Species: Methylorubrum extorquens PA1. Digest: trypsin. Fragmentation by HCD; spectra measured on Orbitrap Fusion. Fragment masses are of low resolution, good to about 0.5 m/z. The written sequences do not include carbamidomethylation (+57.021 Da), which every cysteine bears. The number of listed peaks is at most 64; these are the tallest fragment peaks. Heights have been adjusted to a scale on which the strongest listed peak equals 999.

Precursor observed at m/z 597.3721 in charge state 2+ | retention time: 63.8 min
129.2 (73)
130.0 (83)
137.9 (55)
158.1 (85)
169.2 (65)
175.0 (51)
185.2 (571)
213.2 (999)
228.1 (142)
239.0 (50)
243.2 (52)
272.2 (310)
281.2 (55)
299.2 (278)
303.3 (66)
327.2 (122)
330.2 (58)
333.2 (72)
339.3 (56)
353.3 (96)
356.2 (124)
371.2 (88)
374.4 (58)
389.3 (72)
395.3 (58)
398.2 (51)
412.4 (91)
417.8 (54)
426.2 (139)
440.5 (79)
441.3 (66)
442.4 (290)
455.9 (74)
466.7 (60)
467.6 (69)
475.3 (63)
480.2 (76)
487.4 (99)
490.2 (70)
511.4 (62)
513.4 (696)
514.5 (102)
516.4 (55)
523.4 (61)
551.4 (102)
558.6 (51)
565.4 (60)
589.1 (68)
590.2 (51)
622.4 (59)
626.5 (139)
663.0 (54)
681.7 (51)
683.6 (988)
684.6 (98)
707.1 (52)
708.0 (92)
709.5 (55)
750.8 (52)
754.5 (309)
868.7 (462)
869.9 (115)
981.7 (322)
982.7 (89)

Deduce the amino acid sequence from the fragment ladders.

Precursor m/z 597.3721, charge 2+, neutral mass 1192.730 Da.

With water plus a proton (19.018) as the starting point, the y ladder from the C-terminus reads:
y2 272.2: +253.2 = a gap (could be P + R, in either order)
y3 371.2: +99.0 = V
y4 442.4: +71.2 = A
y5 513.4: +71.0 = A
y6 626.5: +113.1 = L/I
y7 683.6: +57.1 = G
y8 754.5: +70.9 = A
y9 868.7: +114.2 = N
y10 981.7: +113.0 = L/I
Mass difference, last y ion to MH+: 212.0 = a gap (could be D + P, or L/I + V, in either order)

The b series goes from the N-terminus, and its starting value is a proton (1.007):
b2 213.2: +212.2 = a gap (could be D + P, or L/I + V, in either order)
b(n) 511.4: +298.2 = a gap (residues unknown)
b(n) 681.7: +170.3 = a gap (could be A + V, or G + L/I, in either order)

So far the sequence reads [212.2 Da]LNAGLAAV[253.2 Da], with masses in place of the unread parts. Mass does not tell L from I, so L stands for either.

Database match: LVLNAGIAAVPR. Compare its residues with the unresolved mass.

212.2: LV, 212.152 by calculation
253.2: PR, 253.154 by calculation
Its calculated mass is 1192.729 Da, and the precursor gives 1192.730.

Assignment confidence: 99%
What each peak is:
185.2 → a2
213.2 → b2
272.2 → y2
353.3 → y3-H2O
371.2 → y3
412.4 → a4
442.4 → y4
511.4 → b5
513.4 → y5
514.5 → y5 M+1
551.4 → b6-NH3
626.5 → y6
681.7 → b7
683.6 → y7
684.6 → y7 M+1
754.5 → y8
868.7 → y9
869.9 → y9 M+1
981.7 → y10
982.7 → y10 M+1